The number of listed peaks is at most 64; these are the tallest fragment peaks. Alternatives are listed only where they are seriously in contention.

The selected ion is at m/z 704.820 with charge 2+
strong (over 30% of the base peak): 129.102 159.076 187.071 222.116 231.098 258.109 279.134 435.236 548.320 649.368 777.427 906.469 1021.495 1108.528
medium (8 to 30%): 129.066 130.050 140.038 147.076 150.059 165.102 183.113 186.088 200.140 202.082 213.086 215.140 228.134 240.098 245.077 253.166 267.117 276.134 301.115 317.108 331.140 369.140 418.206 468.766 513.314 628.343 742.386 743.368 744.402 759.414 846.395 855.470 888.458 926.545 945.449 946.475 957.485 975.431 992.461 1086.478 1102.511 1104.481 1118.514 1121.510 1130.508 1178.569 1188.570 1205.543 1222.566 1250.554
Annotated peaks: 159.076 = a2+, 186.088 = int AN, 187.071 = b2+, 202.082 = int NS, 215.140 = int TL, 240.098 = int EQ-H2O, 245.077 = int DE, 258.109 = int EQ, 279.134 = y2+, 301.115 = b3+, 317.108 = int NSD, 418.206 = y3-NH3+, 435.236 = y3+, 548.320 = y4+, 649.368 = y5+, 759.414 = y6-H2O+, 777.427 = y6+, 888.458 = y7-H2O+, 906.469 = y7+, 1021.495 = y8+, 1102.511 = a10+, 1108.528 = y9+, 1130.508 = b10+, 1205.543 = y10-NH3+, 1222.566 = y10+
Putative peptide: DANSDEQTLRPY
Reliability: 99%
Other candidates: -
Modifications: none
Matched intensity: 62%
Bond coverage: 9 of 11
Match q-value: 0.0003
Taxon: Caenorhabditis elegans
Observed mass: 1407.625 Da
Residues the ladder does not order: D1-A2, P11-Y12

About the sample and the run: The sample is from Caenorhabditis elegans. The sample: strain: syp-4::ha(ie29); gfp::cosa-1(meIs8); genotype: HA-tagged SYP-4, GFP-tagged COSA-1; material: meiotic nuclei from germline; time: young adult (48 hours after L1); medium: peptone-enriched nematode growth medium with E. coli OP50; treatment: bait: anti-HA antibody (SYP-4::HA); extract: anti-HA immunoprecipitation, in-gel digestion. Digestion enzyme: chymotrypsin.